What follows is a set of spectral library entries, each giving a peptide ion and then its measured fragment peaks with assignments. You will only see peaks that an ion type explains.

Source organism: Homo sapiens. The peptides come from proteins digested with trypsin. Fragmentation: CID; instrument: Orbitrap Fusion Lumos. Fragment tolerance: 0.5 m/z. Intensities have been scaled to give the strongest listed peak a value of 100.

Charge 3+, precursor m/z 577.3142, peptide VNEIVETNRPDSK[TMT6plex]
197.10 = 4 b2-17
214.11 = 9 b2
326.08 = 2 b3-17
343.15 = 17 b3
376.24 = 4 y1
439.16 = 11 b4-17
456.19 = 20 b4
457.05 = 3 b4 iso1
463.29 = 7 y2
473.28 = 12 y6(2+)
523.77 = 32 y7(2+)
528.32 = 13 b9(2+)
544.23 = 60 y12(3+)
555.28 = 12 b5
556.39 = 3 b5 iso1
571.36 = 8 prec-18(3+)
588.39 = 58 y8(2+)
637.73 = 100 y9(2+)
675.35 = 12 y4
676.30 = 2 y4 iso1
684.35 = 6 b6
694.51 = 58 y10(2+)
758.98 = 67 y11(2+)
816.07 = 9 y12(2+)
Confidence in the match: almost certain

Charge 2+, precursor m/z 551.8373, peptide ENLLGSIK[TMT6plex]
244.10 = 5 b2
339.15 = 15 b3-18
357.14 = 20 b3
376.27 = 100 y1
377.24 = 8 y1 iso1
430.34 = 12 y6(2+)
452.17 = 19 b4-18
470.22 = 25 b4
471.19 = 4 b4 iso1
489.38 = 39 y2
490.36 = 9 y2 iso1
509.27 = 11 b5-18
527.22 = 9 b5
542.97 = 49 prec-18(2+)
576.40 = 22 y3
577.33 = 4 y3 iso1
596.29 = 10 b6-18
614.30 = 7 b6
633.41 = 89 y4
634.34 = 17 y4 iso1
709.37 = 16 b7-18
710.33 = 19 b7-17
711.38 = 5 b7-17 iso1
727.38 = 13 b7
746.46 = 27 y5
747.44 = 8 y5 iso1
Confidence in the match: almost certain

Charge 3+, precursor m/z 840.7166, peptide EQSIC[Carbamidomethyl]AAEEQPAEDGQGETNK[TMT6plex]
376.18 = 3 y1
440.18 = 2 b4-18
490.38 = 5 y2
591.27 = 13 y3
592.25 = 4 y3 iso1
603.78 = 3 y9(2+)
671.22 = 3 b6-18
678.94 = 19 y11-18(2+)
688.02 = 100 y11(2+)
720.32 = 3 y4
751.78 = 11 y12(2+)
760.20 = 12 b7
761.30 = 4 b7 iso1
777.32 = 8 y5
816.61 = 13 y13(2+)
881.11 = 29 y14(2+)
889.31 = 4 b8
916.72 = 10 y15(2+)
1018.38 = 8 b9
1032.21 = 14 y17(2+)
1077.43 = 4 y8
1128.39 = 7 b10-18
1146.39 = 33 b10
1147.42 = 23 b10 iso1
1443.61 = 3 b13
1444.60 = 3 b13 iso1
Confidence in the match: almost certain